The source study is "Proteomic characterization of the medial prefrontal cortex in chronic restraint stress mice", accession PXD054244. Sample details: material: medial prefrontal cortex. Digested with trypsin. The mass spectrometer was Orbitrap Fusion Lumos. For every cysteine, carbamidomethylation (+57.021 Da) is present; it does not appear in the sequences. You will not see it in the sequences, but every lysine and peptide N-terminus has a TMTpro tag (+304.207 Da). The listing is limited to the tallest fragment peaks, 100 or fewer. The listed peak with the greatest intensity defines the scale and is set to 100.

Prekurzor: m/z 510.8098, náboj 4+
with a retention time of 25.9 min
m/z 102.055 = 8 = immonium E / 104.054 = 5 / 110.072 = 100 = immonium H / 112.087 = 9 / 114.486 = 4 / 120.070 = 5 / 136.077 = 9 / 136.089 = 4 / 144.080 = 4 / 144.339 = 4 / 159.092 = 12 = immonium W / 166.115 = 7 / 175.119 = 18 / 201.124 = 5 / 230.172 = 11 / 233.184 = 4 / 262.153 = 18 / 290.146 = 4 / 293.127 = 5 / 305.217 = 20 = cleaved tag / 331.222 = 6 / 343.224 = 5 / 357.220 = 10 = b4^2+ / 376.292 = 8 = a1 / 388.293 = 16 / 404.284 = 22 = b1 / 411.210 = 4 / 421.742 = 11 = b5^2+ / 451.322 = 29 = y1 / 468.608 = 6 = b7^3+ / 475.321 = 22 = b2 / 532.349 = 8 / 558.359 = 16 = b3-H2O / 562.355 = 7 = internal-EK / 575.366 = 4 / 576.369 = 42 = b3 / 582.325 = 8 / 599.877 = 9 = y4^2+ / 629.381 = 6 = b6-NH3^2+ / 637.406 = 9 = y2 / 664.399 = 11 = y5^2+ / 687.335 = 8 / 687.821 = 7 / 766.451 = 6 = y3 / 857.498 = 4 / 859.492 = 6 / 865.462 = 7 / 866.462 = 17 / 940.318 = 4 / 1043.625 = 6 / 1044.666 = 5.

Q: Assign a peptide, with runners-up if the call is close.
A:
1. VATHEKEWK | 99%

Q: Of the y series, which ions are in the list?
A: y1, y2, y3, y4 and y5.

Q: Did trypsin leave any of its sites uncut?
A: After K6; 1 in total.